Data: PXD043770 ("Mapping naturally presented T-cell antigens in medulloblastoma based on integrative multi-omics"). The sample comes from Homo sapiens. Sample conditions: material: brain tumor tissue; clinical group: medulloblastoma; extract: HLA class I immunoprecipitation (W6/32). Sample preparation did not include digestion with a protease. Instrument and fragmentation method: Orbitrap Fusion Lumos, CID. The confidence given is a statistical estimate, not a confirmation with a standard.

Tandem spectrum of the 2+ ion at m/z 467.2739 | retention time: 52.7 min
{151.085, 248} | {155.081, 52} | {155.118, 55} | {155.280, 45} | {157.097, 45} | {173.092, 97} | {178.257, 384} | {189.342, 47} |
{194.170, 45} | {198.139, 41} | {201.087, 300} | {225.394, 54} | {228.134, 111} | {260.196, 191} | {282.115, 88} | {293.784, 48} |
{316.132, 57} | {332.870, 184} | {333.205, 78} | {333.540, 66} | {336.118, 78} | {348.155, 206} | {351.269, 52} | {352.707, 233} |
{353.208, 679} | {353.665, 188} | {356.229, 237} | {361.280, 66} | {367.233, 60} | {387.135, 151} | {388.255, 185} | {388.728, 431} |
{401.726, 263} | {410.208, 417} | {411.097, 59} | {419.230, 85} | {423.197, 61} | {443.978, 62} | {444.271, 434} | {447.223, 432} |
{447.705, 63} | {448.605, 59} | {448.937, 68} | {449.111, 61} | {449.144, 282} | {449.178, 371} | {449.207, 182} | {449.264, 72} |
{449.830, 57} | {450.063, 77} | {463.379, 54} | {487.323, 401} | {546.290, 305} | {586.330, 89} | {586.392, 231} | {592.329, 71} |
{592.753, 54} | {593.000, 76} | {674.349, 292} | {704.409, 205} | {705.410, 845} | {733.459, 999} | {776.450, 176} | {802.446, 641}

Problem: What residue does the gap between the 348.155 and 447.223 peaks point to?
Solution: Taking the difference yields 99.068, in agreement with valine (V), residue mass 99.068.

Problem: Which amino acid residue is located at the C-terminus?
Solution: L/I, leucine or isoleucine.

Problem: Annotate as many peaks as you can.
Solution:
y2 +KI	260.20
y3 +Q	388.26
y4 +V	487.32
y5 +V	586.39
y6 +F	733.46
y6++	367.23
b2 +AE	201.09
b3 +F	348.16
b4 +V	447.22
b5 +V	546.29
b6 +Q	674.35
b7 +K	802.45
b7++	401.73
a2	173.09
a4	419.23
internal VQK	356.23

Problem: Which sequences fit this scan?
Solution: AEFVVQKI [0.99]

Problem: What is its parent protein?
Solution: DnaJ homolog subfamily C member 13 (DNAJC13, O75165), residues 236 to 243.

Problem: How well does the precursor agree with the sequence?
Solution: Using the theoretical m/z of 467.2738, one obtains an error of +0.1 ppm.

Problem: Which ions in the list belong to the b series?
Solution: b2, b3, b4, b5, b6 and b7.